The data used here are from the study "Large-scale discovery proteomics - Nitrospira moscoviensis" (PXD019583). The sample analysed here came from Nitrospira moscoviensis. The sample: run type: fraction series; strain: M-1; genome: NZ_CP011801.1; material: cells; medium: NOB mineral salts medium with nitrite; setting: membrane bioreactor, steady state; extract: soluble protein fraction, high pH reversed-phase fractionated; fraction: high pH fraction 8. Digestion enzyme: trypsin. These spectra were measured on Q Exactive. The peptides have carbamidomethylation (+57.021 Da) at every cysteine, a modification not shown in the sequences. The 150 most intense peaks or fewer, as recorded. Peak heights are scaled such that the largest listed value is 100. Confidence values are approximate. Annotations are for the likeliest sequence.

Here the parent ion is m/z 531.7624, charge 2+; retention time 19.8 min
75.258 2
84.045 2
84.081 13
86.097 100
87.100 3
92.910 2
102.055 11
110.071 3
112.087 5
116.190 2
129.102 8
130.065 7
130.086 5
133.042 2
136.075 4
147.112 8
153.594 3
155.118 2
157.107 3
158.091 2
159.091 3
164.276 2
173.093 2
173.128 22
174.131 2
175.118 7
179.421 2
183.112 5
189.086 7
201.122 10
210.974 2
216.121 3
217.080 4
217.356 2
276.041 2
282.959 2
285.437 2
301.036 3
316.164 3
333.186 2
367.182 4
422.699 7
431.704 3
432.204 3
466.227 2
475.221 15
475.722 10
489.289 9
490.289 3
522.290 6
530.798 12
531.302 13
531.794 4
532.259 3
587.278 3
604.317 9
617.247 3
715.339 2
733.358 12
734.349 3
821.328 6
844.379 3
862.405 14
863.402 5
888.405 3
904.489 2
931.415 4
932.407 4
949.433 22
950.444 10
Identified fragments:
mz,ion
147.112,y1
333.186,y2
489.289,y3
604.317,y4
733.358,y5
367.182,y5(2+)
862.405,y6
431.704,y6(2+)
949.433,y7
475.221,y7(2+)
201.122,b2
129.102,y1-18
130.086,y1-17
316.164,y2-17
715.339,y5-18
844.379,y6-18
422.699,y6-18(2+)
931.415,y7-18
932.407,y7-17
183.112,b2-18
173.128,a2
189.086,internal SE-28
217.080,internal SE
84.045,imm E-18
84.081,imm K-17
86.097,imm L/I
102.055,imm E
112.087,imm R-17
159.091,imm W
87.100,imm L/I 13C
174.131,a2 13C
432.204,y6(2+) 13C
475.722,y7(2+) 13C
490.289,y3 13C
863.402,y6 13C
950.444,y7 13C
Match: LSEEDRWK
How sure: almost certain, 99%
Modifications: none | Theoretical neutral mass: 1061.5142 Da | Backbone bonds with an ion: 7 of 7 | Species: Nitrospira moscoviensis | Measured neutral mass: 1061.510 Da | Residues the ladder does not order: none